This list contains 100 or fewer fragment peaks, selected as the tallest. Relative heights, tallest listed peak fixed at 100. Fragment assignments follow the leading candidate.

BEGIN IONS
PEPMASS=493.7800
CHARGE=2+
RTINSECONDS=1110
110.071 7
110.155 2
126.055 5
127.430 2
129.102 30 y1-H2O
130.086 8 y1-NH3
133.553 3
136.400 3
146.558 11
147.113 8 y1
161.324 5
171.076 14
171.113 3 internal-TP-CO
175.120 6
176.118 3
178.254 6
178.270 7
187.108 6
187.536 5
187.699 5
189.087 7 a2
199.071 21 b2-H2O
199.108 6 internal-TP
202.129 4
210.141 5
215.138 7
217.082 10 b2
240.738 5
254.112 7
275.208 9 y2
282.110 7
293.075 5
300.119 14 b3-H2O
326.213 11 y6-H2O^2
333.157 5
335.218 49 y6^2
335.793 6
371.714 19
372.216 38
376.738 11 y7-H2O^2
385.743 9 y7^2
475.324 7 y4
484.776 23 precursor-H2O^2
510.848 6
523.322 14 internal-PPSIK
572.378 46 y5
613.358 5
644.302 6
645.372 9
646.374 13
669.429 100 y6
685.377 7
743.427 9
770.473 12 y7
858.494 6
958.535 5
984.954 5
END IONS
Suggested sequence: ESTPPSIKK - near certain, 99%
Modified residues: none
Chemical formula: C43H75N11O15
Calculated mass: 985.5444 Da
Precursor error: +1.0 ppm
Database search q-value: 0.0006
Source protein: BAG family molecular chaperone regulator 4 (BAG4, O95429)
Residues: 374-382
Species: Homo sapiens
Measured neutral mass: 985.545 Da

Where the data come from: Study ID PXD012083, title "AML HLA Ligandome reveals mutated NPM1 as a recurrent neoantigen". Derived from Homo sapiens. Recorded for this sample: clinical group: acute myeloid leukemia; extract: HLA-bound peptides (immunoprecipitation). A protease was not used on the sample before the peptides were measured. Fragmented by HCD.